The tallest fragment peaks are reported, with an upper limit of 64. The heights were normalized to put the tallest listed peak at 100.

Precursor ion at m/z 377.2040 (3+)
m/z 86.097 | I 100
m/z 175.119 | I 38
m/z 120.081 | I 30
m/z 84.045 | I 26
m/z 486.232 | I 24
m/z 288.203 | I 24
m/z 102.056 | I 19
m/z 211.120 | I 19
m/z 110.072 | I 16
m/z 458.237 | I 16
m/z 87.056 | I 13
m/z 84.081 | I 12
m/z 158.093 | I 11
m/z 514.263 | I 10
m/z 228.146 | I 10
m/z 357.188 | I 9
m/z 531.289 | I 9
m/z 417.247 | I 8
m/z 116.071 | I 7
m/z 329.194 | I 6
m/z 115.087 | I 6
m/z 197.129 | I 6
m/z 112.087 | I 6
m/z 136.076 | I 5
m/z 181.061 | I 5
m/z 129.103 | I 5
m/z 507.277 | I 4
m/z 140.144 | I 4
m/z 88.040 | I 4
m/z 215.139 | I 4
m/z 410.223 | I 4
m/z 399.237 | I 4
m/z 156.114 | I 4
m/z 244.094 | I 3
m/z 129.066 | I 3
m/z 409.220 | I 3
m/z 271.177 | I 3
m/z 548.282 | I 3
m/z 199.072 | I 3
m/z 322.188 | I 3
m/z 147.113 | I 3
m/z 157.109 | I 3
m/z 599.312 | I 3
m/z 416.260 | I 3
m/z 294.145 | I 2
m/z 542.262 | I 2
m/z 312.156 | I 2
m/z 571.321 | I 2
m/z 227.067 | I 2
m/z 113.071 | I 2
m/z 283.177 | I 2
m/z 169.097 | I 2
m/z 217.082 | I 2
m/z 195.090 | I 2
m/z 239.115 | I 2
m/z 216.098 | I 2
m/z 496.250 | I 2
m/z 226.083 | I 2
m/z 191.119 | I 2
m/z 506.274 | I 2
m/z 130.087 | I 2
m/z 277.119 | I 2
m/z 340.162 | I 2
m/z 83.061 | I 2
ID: AREELNEIR (99%)
Chemical formula: C46H80N16O17; Error: +1.3 ppm; Share of listed intensity explained: 69%; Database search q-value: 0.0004; Precursor neutral mass: 1128.590 Da; Residues whose order the peaks leave open: A1-R2
Ion assignments: y1 = 175.119, y2 = 288.203, y3 = 417.247, y4 = 531.289, b2 = 228.146, b3 = 357.188, b4 = 486.232, b5 = 599.312, y1-H2O = 157.109, y1-NH3 = 158.093, y2-NH3 = 271.177, y3-H2O = 399.237, y4-NH3 = 514.263, b2-NH3 = 211.120, b3-NH3 = 340.162, a3 = 329.194, a4 = 458.237, a5 = 571.321, NE-CO internal = 216.098, NE-H2O internal = 226.083, NE internal = 244.094, imm(E-H2O) = 84.045, imm(L/I) = 86.097, imm(N) = 87.056, imm(E) = 102.056, imm(R-NH3) = 112.087

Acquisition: Proteolysis: trypsin. MS/MS fragmentation: HCD.